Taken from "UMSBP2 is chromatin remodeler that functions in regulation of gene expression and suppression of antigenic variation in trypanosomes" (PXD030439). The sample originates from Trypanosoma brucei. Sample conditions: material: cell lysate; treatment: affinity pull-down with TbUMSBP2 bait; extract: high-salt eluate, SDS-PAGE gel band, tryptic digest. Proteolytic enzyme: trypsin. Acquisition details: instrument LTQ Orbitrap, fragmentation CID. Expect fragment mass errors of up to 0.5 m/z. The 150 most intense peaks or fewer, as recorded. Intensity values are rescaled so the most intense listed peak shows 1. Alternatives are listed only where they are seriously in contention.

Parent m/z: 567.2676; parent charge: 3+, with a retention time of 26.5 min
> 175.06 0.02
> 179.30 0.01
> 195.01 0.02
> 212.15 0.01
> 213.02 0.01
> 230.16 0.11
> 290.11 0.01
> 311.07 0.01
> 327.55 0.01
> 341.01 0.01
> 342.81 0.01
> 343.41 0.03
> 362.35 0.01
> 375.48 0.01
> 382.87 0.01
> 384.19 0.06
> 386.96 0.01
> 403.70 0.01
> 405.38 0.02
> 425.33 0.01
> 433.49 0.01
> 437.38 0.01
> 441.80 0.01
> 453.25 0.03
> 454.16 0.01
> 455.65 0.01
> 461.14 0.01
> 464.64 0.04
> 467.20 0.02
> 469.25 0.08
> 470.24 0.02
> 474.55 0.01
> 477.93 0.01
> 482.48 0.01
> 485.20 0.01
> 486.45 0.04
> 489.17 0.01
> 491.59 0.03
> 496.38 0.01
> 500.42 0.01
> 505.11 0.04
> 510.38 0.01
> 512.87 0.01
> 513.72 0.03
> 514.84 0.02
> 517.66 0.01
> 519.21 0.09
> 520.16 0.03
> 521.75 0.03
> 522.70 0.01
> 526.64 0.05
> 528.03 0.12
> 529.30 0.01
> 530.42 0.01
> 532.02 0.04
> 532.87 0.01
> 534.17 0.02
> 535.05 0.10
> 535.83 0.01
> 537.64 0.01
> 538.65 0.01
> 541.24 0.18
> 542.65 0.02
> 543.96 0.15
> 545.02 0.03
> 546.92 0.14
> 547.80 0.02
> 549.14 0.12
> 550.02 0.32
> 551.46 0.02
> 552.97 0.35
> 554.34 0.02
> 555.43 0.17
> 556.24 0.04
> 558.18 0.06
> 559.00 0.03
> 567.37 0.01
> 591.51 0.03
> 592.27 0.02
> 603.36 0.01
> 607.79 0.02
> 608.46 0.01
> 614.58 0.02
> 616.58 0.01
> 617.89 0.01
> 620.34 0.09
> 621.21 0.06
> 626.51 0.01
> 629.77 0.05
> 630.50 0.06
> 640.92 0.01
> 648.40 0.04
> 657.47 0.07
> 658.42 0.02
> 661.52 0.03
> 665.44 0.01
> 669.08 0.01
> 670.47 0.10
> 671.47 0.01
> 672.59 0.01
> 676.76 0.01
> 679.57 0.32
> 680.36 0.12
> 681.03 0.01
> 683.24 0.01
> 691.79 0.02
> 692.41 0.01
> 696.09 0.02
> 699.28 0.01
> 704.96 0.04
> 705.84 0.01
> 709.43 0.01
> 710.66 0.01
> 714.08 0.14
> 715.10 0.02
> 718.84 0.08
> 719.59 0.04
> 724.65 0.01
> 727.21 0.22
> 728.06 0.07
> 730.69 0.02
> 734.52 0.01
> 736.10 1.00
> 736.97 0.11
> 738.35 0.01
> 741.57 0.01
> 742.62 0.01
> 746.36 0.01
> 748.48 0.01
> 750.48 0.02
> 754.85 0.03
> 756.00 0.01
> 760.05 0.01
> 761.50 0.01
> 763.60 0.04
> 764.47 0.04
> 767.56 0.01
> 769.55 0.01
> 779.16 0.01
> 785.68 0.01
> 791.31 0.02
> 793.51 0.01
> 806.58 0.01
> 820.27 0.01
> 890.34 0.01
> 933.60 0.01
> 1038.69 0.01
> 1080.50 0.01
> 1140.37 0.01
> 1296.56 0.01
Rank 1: TQIVGDDLTVTNTER with a calcium ion in place of two protons (+37.947 Da); the site is not settled
Certainty: 90%
From protein: phosphopyruvate hydratase (Tb10.70.4740, Q38BV6) | Position in protein: 313-327 | Protein's organism: Trypanosoma brucei | Observed mass: 1698.781 Da
Annotation:
m/z 230.16: b2
m/z 343.41: b3
m/z 384.19: b7^2+
m/z 467.20: y8^2+
m/z 519.21: y4
m/z 520.16: y4 iso1
m/z 535.05: y9-18^2+
m/z 541.24: b10^2+
m/z 543.96: y9^2+
m/z 591.51: b11^2+
m/z 620.34: y5
m/z 629.77: y11^2+
m/z 648.40: b12^2+
m/z 670.47: y12-18^2+
m/z 679.57: y12^2+
m/z 719.59: y6
m/z 727.21: y13-18^2+ or y13-17^2+
m/z 736.10: y13^2+
m/z 763.60: b14^2+